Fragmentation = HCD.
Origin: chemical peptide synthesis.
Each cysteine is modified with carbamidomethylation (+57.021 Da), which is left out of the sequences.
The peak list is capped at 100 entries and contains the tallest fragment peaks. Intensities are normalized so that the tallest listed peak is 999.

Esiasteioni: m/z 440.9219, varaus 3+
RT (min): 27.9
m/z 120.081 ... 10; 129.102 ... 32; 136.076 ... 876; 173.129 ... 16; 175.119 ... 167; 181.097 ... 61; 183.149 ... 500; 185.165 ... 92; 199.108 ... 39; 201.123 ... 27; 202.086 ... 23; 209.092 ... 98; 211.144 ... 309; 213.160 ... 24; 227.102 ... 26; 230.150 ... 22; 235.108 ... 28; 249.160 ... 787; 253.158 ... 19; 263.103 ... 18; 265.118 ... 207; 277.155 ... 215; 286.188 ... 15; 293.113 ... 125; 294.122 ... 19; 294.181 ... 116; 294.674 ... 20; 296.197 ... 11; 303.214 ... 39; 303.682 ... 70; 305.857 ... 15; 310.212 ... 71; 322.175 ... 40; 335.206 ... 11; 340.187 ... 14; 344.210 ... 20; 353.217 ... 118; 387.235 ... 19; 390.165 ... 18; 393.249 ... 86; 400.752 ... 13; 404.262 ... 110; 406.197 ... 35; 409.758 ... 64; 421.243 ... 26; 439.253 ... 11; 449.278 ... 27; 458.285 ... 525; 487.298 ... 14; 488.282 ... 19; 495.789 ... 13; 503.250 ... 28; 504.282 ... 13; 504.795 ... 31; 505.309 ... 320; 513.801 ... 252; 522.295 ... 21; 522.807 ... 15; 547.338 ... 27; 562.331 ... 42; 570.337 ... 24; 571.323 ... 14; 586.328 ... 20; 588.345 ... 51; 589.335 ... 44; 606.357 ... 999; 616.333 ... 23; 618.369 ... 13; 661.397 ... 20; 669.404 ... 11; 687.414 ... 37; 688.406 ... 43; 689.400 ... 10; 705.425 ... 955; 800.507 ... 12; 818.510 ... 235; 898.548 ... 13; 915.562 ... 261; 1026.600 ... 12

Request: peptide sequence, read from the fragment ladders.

A precursor at m/z 440.9219 with charge 3+ means a neutral mass of 1319.744 Da.

The y series goes from the C-terminus, and its starting value is water plus a proton (19.018):
y1 175.119: +156.101 = R
y2 303.214: +128.095 = K
y3 404.262: +101.048 = T
y4 505.309: +101.047 = T
y5 606.357: +101.048 = T
y6 705.425: +99.068 = V
y7 818.510: +113.085 = L/I
y8 915.562: +97.052 = P
What is left from the last y ion to MH+: 405.19 = an unread stretch

We read the b series from the N-terminus, starting from a proton (1.007):
b2 277.155: +276.148 = a gap consistent with L/I + Y
b3 406.197: +129.042 = E
b4 503.250: +97.053 = P
b5 616.333: +113.083 = L/I

What the steps support is (276.148 Da)EPLVTTTKR; they leave the rest open. I and L are not distinguished.

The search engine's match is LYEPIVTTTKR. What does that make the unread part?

276.148 = LY (calculated 276.147)
Whole peptide: calculated 1319.745 Da, measured 1319.744.

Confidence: 99%
Labelled peaks: 136.08 is imm. Y, 173.13 is VT-CO internal, 175.12 is y1, 183.15 is PI-CO internal, 185.17 is IV-CO internal, 199.11 is EP-CO internal, 201.12 is VT internal, 209.09 is EP-H2O internal, 211.14 is PI internal, 213.16 is IV internal, 227.10 is EP internal, 230.15 is TK internal, 249.16 is a2, 253.16 is y4++, 265.12 is YE-CO internal, 277.16 is b2, 286.19 is y2-NH3, 293.11 is YE internal, 294.67 is y5-H2O++, 303.21 is y2, 303.68 is y5++, 305.86 is y8+++, 310.21 is PIV internal, 322.18 is EPI-H2O internal, 340.19 is EPI internal, 344.21 is y6-H2O++, 353.22 is y6++, 387.24 is y3-NH3, 390.17 is YEP internal, 400.75 is y7-H2O++, 404.26 is y3, 406.20 is b3, 409.76 is y7++, 439.25 is EPIV internal, 449.28 is y8-H2O++, 458.29 is y8++, 487.30 is y4-H2O, 488.28 is y4-NH3, 503.25 is b4, 505.31 is y4, 513.80 is y9-H2O++, 522.81 is y9++, 588.35 is y5-H2O, 589.34 is y5-NH3, 606.36 is y5, 616.33 is b5, 687.41 is y6-H2O, 688.41 is y6-NH3, 705.43 is y6, 818.51 is y7, 915.56 is y8, 1026.60 is y9-H2O